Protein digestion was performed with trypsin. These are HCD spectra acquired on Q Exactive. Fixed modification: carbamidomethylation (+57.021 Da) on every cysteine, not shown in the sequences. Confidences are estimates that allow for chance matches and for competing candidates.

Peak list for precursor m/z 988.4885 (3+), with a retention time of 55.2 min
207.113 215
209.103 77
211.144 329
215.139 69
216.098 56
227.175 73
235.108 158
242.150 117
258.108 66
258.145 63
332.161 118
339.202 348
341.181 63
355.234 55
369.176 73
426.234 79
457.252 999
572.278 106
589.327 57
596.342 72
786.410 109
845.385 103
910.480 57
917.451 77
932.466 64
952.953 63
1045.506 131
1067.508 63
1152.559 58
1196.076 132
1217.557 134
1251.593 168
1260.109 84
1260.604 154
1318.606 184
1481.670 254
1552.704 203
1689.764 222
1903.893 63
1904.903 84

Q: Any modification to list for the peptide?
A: No reportable modification.

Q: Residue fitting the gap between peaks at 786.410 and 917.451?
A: A gap of 131.041 fits methionine (M), residue mass 131.040.

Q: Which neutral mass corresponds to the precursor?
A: Applying (m/z − 1.00728) × 3 yields 2962.444 Da.

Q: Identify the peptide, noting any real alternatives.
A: YAPIQSGIMVTIHAYTGDQMTLDGPQR, 99%

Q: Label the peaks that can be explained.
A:
m/z 457.252: y4
m/z 339.202: int(PIQ)
m/z 211.144: int(PI)
m/z 1481.670: y13
m/z 1689.764: y15
m/z 207.113: a2
m/z 1552.704: y14
m/z 1318.606: y12
m/z 1251.593: y23-NH3++
m/z 235.108: b2
m/z 1260.604: y23++ isotope
m/z 1217.557: y11
m/z 1196.076: y22++
m/z 1045.506: y9
m/z 332.161: b3
m/z 242.150: int(IQ)
m/z 786.410: y7
m/z 572.278: y5
m/z 845.385: y15++
m/z 1904.903: y17 isotope
m/z 1260.109: y23++
m/z 426.234: int(PIQS)
m/z 917.451: y8
m/z 209.103: int(HA)
m/z 596.342: int(PIQSGI)
m/z 215.139: int(TI)
m/z 258.145: int(SGI)
m/z 1067.508: y19++
m/z 1903.893: y17
m/z 1152.559: y21++
m/z 216.098: int(QS)